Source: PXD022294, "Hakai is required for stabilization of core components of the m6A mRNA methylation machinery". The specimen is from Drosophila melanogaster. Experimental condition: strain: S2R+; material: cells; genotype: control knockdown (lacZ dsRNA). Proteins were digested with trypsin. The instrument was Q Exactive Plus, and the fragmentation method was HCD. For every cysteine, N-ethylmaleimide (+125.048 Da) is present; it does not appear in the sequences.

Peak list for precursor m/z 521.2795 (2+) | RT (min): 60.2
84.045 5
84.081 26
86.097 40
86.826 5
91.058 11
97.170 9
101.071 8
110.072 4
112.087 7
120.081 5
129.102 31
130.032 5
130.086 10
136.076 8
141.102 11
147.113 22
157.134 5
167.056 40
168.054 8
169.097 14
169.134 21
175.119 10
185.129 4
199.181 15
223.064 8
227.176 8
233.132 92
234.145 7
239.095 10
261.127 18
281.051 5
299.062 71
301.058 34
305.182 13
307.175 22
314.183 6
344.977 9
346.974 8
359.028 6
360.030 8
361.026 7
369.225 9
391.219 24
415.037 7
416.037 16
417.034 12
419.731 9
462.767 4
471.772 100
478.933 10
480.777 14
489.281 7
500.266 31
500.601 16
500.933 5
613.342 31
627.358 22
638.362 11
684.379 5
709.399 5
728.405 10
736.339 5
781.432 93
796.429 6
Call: M(+15.99)LPAPVQNR
Reliability: 99%
Other candidates: none found
PTMs: oxidation on M1; Precursor mass error: +0.7 ppm; Intensity explained: 33%; Neutral mass: 1040.544 Da; Order taken from the database: M1-L2, P5-N8
Assigned peaks:
imm. Q-NH3	84.045
imm. L/I	86.097
imm. Q	101.071
imm. R-NH3	112.087
y1	175.119
a2	233.132
b2	261.127
y5²⁺	307.175
y7²⁺	391.219
precursor-CH4SO²⁺	489.281
y5	613.342
y6	684.379
y7	781.432